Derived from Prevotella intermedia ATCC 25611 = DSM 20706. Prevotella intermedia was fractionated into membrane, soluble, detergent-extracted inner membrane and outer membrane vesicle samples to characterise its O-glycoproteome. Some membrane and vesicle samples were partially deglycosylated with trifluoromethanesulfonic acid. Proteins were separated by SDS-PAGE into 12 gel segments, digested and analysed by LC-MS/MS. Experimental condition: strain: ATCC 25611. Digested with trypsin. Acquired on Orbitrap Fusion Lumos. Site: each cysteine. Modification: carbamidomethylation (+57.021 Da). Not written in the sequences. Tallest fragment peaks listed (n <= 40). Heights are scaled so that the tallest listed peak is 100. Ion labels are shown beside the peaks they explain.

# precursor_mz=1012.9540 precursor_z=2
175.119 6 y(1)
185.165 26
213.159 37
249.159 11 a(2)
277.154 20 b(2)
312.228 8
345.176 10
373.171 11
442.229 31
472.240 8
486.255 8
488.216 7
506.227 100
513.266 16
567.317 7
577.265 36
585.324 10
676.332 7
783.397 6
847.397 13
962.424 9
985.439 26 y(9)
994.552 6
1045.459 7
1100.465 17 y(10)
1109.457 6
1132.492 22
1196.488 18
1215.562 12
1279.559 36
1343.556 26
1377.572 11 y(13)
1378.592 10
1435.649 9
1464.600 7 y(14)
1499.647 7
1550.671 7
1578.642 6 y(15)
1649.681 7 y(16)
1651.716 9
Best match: IYVANSGGYN[+0.9840]GMSSLGYDR, 90%
Modified residues: deamidation on N10
Calculated monoisotopic mass: 2023.8946 Da
Precursor mass error: -0.5 ppm
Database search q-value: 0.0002
Neutral mass: 2023.893 Da